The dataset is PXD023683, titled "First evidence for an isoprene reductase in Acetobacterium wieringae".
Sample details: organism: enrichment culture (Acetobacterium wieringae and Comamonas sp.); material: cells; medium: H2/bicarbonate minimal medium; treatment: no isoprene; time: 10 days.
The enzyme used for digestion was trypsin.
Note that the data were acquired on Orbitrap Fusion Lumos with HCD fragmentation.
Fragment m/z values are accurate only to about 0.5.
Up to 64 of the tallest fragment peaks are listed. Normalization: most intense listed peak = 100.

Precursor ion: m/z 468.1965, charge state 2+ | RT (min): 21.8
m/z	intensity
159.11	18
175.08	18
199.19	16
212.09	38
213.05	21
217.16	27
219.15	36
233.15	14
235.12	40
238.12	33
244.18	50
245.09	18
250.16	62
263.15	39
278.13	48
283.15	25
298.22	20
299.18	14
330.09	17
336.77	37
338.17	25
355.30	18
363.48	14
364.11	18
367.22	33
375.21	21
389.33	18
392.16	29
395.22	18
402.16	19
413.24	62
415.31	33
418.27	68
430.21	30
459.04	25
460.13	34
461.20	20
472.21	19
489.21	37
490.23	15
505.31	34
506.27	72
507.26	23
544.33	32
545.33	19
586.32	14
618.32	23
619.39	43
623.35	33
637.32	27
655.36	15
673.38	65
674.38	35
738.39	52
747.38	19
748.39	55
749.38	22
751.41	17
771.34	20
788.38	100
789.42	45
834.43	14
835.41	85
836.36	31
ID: NYNNPNAE, probability 0.95
Mass error: +0.4 ppm | Share of listed intensity explained: 27% | Cleavages seen: 5 of 7 | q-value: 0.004 | Neutral mass: 934.378 Da | Order taken from the database: N1-Y2, P5-N6
Peak annotations:
219.15,y2
250.16,a2
278.13,b2
364.11,a3
375.21,b3-NH3
392.16,b3
430.21,y4
506.27,b4
507.26,b4 M+1
544.33,y5
586.32,b5-NH3
771.34,b7-NH3
788.38,b7
789.42,b7 M+1